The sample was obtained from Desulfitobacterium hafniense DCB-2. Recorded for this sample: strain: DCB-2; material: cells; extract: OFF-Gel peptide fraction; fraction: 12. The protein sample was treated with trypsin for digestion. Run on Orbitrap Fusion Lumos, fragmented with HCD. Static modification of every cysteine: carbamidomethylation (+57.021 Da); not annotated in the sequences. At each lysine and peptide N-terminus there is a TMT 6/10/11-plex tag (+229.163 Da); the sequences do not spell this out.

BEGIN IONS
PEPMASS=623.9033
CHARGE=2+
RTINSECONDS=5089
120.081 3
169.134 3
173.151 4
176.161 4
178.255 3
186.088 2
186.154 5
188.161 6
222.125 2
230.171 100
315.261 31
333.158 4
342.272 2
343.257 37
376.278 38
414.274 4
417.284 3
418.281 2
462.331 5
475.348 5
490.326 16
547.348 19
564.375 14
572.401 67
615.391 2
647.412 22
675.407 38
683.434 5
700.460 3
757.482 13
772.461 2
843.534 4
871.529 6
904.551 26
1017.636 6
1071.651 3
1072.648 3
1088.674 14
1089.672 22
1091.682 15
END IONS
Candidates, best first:
1. LQGFPVK: 85%
Mods: only the fixed ones | Monoisotopic mass: 1245.7851 Da | Intensity explained: 69% | Backbone bonds with an ion: 4 of 6 | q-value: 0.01 | Protein: Dihydroorotase (pyrC, B8FT12) | Residues the ladder does not order: Q2-F4
Peaks accounted for:
376.278  y(1)
475.348  y(2)
572.401  y(3)
904.551  y(6)
343.257  b(1)
675.407  b(4)
772.461  b(5)
871.529  b(6)
315.261  a(1)
647.412  a(4)
843.534  a(6)
615.391  p-NH3++
186.088  int. QG
333.158  int. QGF
120.081  F immonium
230.171  cleaved tag